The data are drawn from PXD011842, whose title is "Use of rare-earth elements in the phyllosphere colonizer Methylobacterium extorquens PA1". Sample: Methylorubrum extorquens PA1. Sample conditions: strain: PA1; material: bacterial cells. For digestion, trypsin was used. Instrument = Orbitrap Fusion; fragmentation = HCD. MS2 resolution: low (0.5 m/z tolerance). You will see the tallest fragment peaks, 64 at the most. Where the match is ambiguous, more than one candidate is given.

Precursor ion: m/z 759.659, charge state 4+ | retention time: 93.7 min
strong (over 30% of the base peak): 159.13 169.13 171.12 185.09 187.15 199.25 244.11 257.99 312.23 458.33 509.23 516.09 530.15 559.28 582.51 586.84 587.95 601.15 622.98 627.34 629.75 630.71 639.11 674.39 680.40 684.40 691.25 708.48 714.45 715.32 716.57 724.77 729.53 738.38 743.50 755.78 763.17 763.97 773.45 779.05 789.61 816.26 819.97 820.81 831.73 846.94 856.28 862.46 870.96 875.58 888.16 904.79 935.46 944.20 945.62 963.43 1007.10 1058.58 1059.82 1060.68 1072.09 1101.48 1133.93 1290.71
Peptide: VVIAGAGGAAHLPGMTAAMTSLPVFGVPVESK - 0.90
Theoretical neutral mass: 3034.5984 Da
Explained intensity: 16%
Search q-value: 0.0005
Source protein: N5-carboxyaminoimidazole ribonucleotide mutase (purE, A0A2N9AT94)
Residues: 67-98
Protein's organism: Methylorubrum extorquens
Neutral mass: 3034.607 Da
Order not fixed by the main ion series: V1-I3, A4-A17, M19-L22, P23-V24, G26-V27, P28-K32
Interpreted peaks: [(559.28, "y5+"), (715.32, "y7+"), (862.46, "y8+"), (1058.58, "y10+"), (312.23, "b3+"), (738.38, "b17++"), (773.45, "b18++"), (171.12, "a2+")]